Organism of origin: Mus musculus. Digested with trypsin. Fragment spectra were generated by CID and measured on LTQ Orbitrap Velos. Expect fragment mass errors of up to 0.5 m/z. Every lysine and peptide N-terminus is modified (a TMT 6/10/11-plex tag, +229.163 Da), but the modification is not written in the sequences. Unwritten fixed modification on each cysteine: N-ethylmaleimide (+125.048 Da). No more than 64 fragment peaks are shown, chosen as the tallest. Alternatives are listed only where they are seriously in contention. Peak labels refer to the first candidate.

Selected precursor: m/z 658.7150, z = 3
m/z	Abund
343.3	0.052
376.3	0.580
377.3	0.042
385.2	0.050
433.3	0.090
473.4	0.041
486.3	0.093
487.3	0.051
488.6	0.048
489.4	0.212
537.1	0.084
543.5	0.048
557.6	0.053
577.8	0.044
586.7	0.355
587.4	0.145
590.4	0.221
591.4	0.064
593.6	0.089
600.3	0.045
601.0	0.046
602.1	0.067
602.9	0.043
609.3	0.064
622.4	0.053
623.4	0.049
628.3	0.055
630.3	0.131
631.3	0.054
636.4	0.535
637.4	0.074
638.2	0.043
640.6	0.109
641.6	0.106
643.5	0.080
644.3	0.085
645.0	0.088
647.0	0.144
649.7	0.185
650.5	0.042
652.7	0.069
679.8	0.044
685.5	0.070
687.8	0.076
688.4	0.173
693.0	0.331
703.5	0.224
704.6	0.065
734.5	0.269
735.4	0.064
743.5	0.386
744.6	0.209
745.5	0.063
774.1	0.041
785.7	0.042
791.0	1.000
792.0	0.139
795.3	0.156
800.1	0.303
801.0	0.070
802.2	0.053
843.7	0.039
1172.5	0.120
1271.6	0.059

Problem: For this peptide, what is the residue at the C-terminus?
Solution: The residue is lysine (K).

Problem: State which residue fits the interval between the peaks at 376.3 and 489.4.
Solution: A difference of 113.1 is observed; it matches leucine or isoleucine (L/I), residue mass 113.1.

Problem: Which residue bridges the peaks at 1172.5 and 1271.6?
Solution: Taking the difference yields 99.1, in agreement with valine (V), residue mass 99.1.

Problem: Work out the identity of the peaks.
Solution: 376.3: y(1) +K, 489.4: y(2) +L, 590.4: y(3) +T, 703.5: y(4) +L, 644.3: b(4), 1172.5: b(8), 586.7: b(8)++, 1271.6: b(9) +V, 636.4: b(9)++, 693.0: b(10)++ +L, 743.5: b(11)++ +T, 800.1: b(12)++ +L, 685.5: y(4)-H2O, 577.8: b(8)-H2O++, 734.5: b(11)-H2O++, 791.0: b(12)-H2O++, 377.3: y(1) isotope, 591.4: y(3) isotope, 704.6: y(4) isotope

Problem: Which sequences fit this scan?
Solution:
- GLLMDCNAVLTLK [secure]